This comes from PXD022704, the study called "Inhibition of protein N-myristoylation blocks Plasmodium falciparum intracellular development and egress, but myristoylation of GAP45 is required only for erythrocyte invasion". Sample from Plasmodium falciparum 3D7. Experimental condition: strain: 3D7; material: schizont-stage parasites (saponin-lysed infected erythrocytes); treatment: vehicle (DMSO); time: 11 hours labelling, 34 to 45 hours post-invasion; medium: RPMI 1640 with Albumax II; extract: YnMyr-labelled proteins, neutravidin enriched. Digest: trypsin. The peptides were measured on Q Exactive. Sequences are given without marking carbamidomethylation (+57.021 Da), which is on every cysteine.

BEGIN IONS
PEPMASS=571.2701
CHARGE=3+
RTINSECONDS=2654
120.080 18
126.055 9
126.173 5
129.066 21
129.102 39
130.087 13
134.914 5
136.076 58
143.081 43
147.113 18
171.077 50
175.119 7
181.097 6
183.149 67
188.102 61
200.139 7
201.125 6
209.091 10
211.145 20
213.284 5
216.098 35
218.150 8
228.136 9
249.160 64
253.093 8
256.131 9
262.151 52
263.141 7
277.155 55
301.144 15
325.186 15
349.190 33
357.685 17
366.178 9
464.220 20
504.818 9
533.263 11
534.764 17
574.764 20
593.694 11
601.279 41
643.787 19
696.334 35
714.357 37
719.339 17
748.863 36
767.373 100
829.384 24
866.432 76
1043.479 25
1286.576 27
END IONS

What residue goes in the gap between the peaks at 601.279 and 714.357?
The distance between the peaks is 113.078, which fits the residue mass of leucine or isoleucine (L/I), 113.084.

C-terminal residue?
Lysine, K.

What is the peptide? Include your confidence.
NTPLNEDVDIHDMAK - 99%

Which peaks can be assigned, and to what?
a2 188.102 | y5 601.279 | y1-H2O 129.102 | y6 714.357 | y13^2 748.863 | b2 216.098 | y3 349.190 | y11 1286.576 | y9 1043.479 | y7 829.384 | y4 464.220 | y11^2 643.787 | y1 147.113 | y6^2 357.685 | internal PLN 325.186 | y5^2 301.144 | y1-NH3 130.087 | internal DIH 366.178 | y2 218.150 | y2-H2O 200.139 | y2-NH3 201.125

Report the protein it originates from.
Putative cell division cycle ATPase (PF07_0047, P46468), residues 1118 to 1132.

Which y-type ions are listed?
y1, y2, y3, y4, y5, y6, y7, y9, y11 and y13.